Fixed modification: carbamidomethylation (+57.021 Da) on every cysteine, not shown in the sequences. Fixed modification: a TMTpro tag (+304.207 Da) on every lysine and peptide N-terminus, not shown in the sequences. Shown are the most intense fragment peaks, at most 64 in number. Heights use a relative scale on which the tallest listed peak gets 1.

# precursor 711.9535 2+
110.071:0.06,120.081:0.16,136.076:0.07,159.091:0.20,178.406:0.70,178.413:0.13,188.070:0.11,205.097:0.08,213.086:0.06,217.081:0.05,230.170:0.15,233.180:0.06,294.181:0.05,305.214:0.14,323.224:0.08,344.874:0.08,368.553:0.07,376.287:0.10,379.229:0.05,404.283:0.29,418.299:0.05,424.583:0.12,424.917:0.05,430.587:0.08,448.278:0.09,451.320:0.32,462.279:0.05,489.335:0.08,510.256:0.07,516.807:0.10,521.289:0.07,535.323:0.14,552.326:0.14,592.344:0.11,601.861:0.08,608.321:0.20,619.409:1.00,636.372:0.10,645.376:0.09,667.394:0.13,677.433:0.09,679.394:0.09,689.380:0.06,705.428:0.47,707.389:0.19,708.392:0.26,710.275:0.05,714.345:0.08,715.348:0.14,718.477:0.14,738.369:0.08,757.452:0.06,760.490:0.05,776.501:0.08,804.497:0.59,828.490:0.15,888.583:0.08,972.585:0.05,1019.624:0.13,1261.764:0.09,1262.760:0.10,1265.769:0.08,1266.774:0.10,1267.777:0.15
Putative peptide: VMGLVPAK (high)
Mods: only the fixed ones | Molecular formula: C53[13C]14H117N11[15N]4O15S | Calculated monoisotopic mass: 1421.8925 Da | Mass error: -0.1 ppm | Bond coverage: 6 of 7 | Protein's organism: Homo sapiens | Stretches of unproven order: P6-A7
Peak identities: y1 = 451.320, y3 = 619.409, y4 = 718.477, y6 = 888.583, y7 = 1019.624, b1 = 404.283, b2 = 535.323, b3 = 592.344, b4 = 705.428, b5 = 804.497, b7 = 972.585, a1 = 376.287, a4 = 677.433, a5 = 776.501, cleaved tag = 305.214

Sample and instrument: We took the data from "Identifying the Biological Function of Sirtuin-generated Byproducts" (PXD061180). Sample organism: Homo sapiens. Sample details: strain: HCT116; material: cell lysate; extract: soluble fraction after 48-58 °C heat gradient; multiplexed treatments: water control, O-acetyl-ADP-ribose, ADP-ribose, nicotinamide, NAD, AMP (1 mM each). Peptides were generated by digestion with trypsin. Fragmentation was carried out by HCD, with Orbitrap Fusion Lumos as the instrument.